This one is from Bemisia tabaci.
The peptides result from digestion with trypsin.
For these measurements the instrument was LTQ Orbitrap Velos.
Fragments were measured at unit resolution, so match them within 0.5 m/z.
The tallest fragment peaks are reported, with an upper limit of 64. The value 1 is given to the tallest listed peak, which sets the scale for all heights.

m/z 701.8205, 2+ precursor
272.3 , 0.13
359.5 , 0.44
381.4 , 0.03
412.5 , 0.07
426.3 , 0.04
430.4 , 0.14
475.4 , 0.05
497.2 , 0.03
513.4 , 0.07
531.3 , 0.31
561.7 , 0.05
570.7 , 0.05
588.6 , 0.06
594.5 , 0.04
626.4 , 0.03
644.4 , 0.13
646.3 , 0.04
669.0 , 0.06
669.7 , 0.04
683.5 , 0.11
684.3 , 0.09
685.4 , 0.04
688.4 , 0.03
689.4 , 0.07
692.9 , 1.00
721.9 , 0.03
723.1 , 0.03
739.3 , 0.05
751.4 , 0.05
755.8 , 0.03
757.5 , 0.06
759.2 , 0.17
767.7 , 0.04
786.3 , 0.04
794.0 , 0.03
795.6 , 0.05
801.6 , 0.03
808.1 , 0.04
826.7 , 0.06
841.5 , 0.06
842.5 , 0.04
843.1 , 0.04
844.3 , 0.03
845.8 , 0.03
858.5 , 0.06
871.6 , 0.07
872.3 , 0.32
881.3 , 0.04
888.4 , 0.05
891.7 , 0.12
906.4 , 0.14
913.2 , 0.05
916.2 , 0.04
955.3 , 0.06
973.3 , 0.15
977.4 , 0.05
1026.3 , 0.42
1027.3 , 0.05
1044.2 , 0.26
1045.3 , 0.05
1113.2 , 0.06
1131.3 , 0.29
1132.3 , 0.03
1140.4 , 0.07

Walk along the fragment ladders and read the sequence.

The precursor's neutral mass is 1401.626 Da, given m/z 701.8205 and charge 2+.

Take water plus a proton (19.018) as the start and read the y series from the C-terminus:
y2 272.3: +253.3 = a gap that could be P + R
y3 359.5: +87.2 = S
y4 430.4: +70.9 = A
y5 531.3: +100.9 = T
y6 644.4: +113.1 = L/I
y7 757.5: +113.1 = L/I
y8 906.4: +148.9 = C(+45.99)
y9 977.4: +71.0 = A
y10 1140.4: +163.0 = Y
Remaining mass between the last y ion and MH+: 262.2 = a gap, left open

b series (read from the N-terminus; start 1.007, a proton):
b? 497.2: +496.2 = a gap, left open
b? 646.3: +149.1 = C(+45.99)
b? 759.2: +112.9 = L/I
b? 872.3: +113.1 = L/I
b? 973.3: +101.0 = T
b? 1044.2: +70.9 = A
b? 1131.3: +87.1 = S
Final b -> MH+ less water: 253.3 = a gap that could be P + R

From these steps alone: [262.2 Da]YAC[Methylthio]LLTAS[253.3 Da]. Read L as L or I.

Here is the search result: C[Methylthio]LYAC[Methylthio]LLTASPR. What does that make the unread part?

C[Methylthio]L accounts for the 262.2 gap (calc. 262.081).
PR accounts for the 253.3 gap (calc. 253.154).
The whole peptide comes to 1401.628 Da, against 1401.626 measured.

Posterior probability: 99%
Peak annotations:
  692.9 p-H2O++
  359.5 y3+
  1026.3 b9-H2O+
  872.3 b7+
  531.3 y5+
  1131.3 b10+
  1044.2 b9+
  759.2 b6+
  973.3 b8+
  430.4 y4+
  906.4 y8+
  272.3 y2+
  644.4 y6+
  1140.4 y10+
  757.5 y7+
  955.3 b8-H2O+
  1027.3 b9-H2O+ 13C
  888.4 y8-H2O+
  1045.3 b9+ 13C
  977.4 y9+
  739.3 y7-H2O+
  646.3 b5+
  626.4 y6-H2O+
  1132.3 b10+ 13C
  497.2 b4+